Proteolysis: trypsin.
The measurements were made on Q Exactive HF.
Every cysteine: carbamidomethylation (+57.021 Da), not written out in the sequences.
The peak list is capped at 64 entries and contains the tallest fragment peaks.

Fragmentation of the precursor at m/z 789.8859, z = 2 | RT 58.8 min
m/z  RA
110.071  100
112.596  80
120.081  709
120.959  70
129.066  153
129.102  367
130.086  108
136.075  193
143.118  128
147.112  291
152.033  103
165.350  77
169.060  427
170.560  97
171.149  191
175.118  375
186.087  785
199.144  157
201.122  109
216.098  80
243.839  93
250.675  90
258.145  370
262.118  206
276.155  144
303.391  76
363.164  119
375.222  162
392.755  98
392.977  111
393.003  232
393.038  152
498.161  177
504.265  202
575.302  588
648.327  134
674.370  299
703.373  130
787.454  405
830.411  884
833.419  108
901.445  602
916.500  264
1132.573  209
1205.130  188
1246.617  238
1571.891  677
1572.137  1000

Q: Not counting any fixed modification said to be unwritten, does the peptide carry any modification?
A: None to report.

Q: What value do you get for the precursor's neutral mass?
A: The m/z less the proton mass (1.00728), all multiplied by 2, is 1577.757 Da.

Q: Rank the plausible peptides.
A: GQFNTDELVAEVEK
Certainty: very strong

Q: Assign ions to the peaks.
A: 120.081 = imm. F | 129.102 = y1-H2O | 130.086 = y1-NH3 | 147.112 = y1 | 169.060 = b2-NH3 | 186.087 = b2 | 216.098 = int. NT | 258.145 = y2-H2O | 262.118 = int. FN | 276.155 = y2 | 363.164 = int. FNT | 375.222 = y3 | 504.265 = y4 | 575.302 = y5 | 674.370 = y6 | 787.454 = y7 | 916.500 = y8 | 1132.573 = y10 | 1246.617 = y11